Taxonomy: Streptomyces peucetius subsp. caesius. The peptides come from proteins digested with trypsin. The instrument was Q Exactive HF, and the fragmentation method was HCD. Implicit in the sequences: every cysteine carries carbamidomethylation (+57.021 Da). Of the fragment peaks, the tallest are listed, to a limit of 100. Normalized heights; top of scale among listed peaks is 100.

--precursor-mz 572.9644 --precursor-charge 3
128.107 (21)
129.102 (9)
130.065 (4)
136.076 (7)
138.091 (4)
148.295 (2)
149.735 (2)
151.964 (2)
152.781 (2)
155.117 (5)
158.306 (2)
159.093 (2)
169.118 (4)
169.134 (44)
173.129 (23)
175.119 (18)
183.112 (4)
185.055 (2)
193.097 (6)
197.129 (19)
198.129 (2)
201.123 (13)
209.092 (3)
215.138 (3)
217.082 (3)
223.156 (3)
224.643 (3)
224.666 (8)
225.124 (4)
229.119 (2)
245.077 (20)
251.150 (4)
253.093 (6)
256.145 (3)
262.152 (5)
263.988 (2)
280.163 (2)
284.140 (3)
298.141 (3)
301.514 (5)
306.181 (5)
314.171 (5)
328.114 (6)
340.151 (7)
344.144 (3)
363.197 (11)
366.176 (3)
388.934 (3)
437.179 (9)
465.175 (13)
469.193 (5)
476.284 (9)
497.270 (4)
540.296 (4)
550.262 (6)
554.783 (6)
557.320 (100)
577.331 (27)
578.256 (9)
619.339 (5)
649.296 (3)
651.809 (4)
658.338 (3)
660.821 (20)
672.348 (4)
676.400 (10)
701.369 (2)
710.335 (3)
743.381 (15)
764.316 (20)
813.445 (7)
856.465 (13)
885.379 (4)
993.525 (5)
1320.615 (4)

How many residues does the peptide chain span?
The peptide has 15 residues.

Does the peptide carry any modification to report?
No modifications to list.

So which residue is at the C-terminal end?
Arginine, R.

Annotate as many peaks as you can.
175.119 → y1
557.320 → y4
672.348 → y5
743.381 → y6
856.465 → y7
993.525 → y8
497.270 → y8²⁺
554.783 → y9²⁺
660.821 → y11²⁺
201.123 → b2
540.296 → y4-NH3
651.809 → y11-H2O²⁺
183.112 → b2-H2O
280.163 → b3-H2O
476.284 → b5-H2O
173.129 → a2
328.114 → internal PDD
366.176 → internal DHL
465.175 → internal PDDH
578.256 → internal PDDHL
649.296 → internal PDDHLA
159.093 → imm(W)

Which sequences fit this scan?
VTPVPDDHLADPWVR
Conf.: confident, 99%
Next best: none